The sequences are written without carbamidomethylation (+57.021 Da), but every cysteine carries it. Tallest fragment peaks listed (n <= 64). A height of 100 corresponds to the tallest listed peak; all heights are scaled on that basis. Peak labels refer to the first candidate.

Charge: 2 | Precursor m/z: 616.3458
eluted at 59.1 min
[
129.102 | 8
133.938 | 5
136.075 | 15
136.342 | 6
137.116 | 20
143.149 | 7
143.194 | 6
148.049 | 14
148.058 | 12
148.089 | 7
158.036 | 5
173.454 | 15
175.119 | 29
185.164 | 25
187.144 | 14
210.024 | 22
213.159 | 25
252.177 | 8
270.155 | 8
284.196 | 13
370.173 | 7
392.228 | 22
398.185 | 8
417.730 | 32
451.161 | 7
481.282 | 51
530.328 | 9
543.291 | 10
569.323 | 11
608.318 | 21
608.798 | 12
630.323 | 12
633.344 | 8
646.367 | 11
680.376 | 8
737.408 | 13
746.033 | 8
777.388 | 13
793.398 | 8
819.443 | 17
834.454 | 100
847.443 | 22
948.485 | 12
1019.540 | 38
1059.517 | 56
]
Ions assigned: a(2) (185.164); b(2) (213.159); y(2) (252.177); b(3) (284.196); y(8)++ (417.730); y(6) (680.376); y(7) (737.408); y(8) (834.454); y(9) (948.485); y(10) (1019.540)
Interpretation: VLANPGNSQVAR[+6.0201]
Chance of being right: 99%
Chemical formula: C45[13C]6H88N18O17
Error: -0.5 ppm
Intensity explained: 35%
Bonds covered: 6 of 11
Organism: Homo sapiens
Residues the ladder does not order: V1-L2, N7-V10, A11-R12

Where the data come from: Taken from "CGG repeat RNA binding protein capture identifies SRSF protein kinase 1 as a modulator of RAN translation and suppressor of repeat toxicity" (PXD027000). The sample is from Homo sapiens. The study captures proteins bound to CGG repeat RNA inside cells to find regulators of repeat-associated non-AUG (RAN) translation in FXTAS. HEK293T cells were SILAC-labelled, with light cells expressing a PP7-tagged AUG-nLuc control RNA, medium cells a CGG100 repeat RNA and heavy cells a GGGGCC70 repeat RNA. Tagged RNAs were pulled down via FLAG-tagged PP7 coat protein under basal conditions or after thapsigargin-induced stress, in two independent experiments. Recorded for this sample: strain: HEK293T; material: cells; extract: FLAG pull-down of PP7-tagged RNA. Enzymatic digestion was performed using trypsin. Acquisition details: instrument Orbitrap Fusion, fragmentation HCD.